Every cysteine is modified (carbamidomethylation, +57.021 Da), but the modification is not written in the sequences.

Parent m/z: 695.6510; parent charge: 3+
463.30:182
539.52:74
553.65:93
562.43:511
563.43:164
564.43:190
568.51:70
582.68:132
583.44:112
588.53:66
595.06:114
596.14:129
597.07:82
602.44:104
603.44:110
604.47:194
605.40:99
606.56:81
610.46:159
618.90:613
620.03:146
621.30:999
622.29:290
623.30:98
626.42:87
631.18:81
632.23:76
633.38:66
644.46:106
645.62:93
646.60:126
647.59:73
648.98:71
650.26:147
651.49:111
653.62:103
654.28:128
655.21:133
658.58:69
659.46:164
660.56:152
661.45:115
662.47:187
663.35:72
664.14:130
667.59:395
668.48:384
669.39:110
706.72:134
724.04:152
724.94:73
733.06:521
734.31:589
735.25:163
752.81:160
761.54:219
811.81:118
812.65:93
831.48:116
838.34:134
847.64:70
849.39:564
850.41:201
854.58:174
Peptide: TPMHHYAGNNLDLGTACGR [99%]
Formula: C86H133N29O28S2
Calculated mass: 2083.9316 Da
Error: -0.2 ppm
Matched intensity: 49%
Bonds covered: 8 of 18
Neutral mass: 2083.931 Da
Residues the ladder does not order: T1-A7, G8-N10, C17-R19
Interpreted peaks:
463.30:182 y4
539.52:74 unassigned
553.65:93 unassigned
562.43:511 b10^2
563.43:164 unassigned
564.43:190 y5
568.51:70 unassigned
582.68:132 unassigned
583.44:112 unassigned
588.53:66 unassigned
595.06:114 unassigned
596.14:129 unassigned
597.07:82 unassigned
602.44:104 unassigned
603.44:110 unassigned
604.47:194 unassigned
605.40:99 unassigned
606.56:81 unassigned
610.46:159 unassigned
618.90:613 b11^2 or b17^3
620.03:146 unassigned
621.30:999 y6
622.29:290 y6 M+1
623.30:98 unassigned
626.42:87 unassigned
631.18:81 unassigned
632.23:76 unassigned
633.38:66 unassigned
644.46:106 unassigned
645.62:93 unassigned
646.60:126 unassigned
647.59:73 unassigned
648.98:71 unassigned
650.26:147 unassigned
651.49:111 unassigned
653.62:103 unassigned
654.28:128 unassigned
655.21:133 unassigned
658.58:69 unassigned
659.46:164 unassigned
660.56:152 unassigned
661.45:115 unassigned
662.47:187 unassigned
663.35:72 unassigned
664.14:130 unassigned
667.59:395 b12-H2O^2
668.48:384 unassigned
669.39:110 unassigned
706.72:134 unassigned
724.04:152 unassigned
724.94:73 unassigned
733.06:521 b13^2
734.31:589 y7
735.25:163 y7 M+1
752.81:160 unassigned
761.54:219 b14^2
811.81:118 unassigned
812.65:93 unassigned
831.48:116 unassigned
838.34:134 b7
847.64:70 b16^2
849.39:564 y8
850.41:201 y8 M+1
854.58:174 unassigned

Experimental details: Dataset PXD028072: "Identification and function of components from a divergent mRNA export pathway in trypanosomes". The biological material was derived from Trypanosoma cruzi Dm28c. Protease: trypsin. Run on LTQ Orbitrap XL ETD. Fragment masses are of low resolution, good to about 0.5 m/z.